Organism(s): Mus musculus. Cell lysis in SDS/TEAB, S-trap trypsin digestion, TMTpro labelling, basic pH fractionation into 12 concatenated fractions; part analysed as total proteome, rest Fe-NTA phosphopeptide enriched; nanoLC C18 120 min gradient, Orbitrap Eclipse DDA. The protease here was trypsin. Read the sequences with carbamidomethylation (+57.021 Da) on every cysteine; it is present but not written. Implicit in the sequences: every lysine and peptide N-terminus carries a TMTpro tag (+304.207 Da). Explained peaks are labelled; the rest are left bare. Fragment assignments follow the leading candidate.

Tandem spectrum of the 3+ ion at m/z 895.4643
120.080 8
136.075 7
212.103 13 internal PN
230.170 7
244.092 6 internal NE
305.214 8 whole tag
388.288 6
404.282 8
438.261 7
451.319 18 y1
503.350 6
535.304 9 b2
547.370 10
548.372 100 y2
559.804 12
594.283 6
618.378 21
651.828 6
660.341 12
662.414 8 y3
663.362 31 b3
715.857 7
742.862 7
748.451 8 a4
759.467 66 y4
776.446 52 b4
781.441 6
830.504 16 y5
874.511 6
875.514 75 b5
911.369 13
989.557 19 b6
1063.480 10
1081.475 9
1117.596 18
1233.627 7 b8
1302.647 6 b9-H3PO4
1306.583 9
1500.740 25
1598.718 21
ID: TEQIVNEDS[Phospho]QAAALAPNPK (prob. 0.99)
Modified residues: phosphorylation on S9
Chemical formula: C100[13C]14H189N26[15N]4O41P
Monoisotopic mass: 2683.3715 Da
Precursor mass error: -0.2 ppm
Intensity explained: 64%
Protein match: Telomere-associated protein RIF1 (Rif1, Q6PR54)
Location: 1379-1397
Organism: Mus musculus
Measured neutral mass: 2683.371 Da
Order not shown by the fragments: T1-E2, E7-D8, S9-L14